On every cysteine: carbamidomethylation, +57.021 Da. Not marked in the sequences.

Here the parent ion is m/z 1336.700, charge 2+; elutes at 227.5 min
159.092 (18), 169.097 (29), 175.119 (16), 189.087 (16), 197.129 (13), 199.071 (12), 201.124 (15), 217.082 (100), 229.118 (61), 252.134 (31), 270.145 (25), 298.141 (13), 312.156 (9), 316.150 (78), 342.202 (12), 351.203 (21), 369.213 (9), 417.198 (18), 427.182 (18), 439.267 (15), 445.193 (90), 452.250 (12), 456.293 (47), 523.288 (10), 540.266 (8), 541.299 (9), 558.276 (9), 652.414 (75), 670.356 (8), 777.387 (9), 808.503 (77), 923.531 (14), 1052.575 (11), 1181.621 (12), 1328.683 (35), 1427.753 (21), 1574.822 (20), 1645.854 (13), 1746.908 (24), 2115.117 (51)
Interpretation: SEVEIPATVTAFVFEEDGVPVPALR (prob. 99%)
Matched intensity: 92%
Annotation: int(PA) at 169.097; y(1) at 175.119; a(2) at 189.087; int(VP) at 197.129; b(2)-H2O at 199.071; int(TV) at 201.124; b(2) at 217.082; int(EV) at 229.118; int(PAT-H2O) at 252.134; int(PAT) at 270.145; b(3)-H2O at 298.141; b(3) at 316.150; int(VEI) at 342.202; int(PATV) at 369.213; a(4) at 417.198; b(4)-H2O at 427.182; y(4)-NH3 at 439.267; b(4) at 445.193; y(4) at 456.293; b(5)-H2O at 540.266; int(PATVTA) at 541.299; b(5) at 558.276; y(6) at 652.414; y(8) at 808.503; y(9) at 923.531; y(10) at 1052.575; y(11) at 1181.621; y(12) at 1328.683; y(13) at 1427.753; y(14) at 1574.822; y(15) at 1645.854; y(16) at 1746.908; y(20) at 2115.117

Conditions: Sample organism: Mus musculus. Proteolysis was carried out with trypsin. Instrument: Q Exactive (fragmentation by HCD).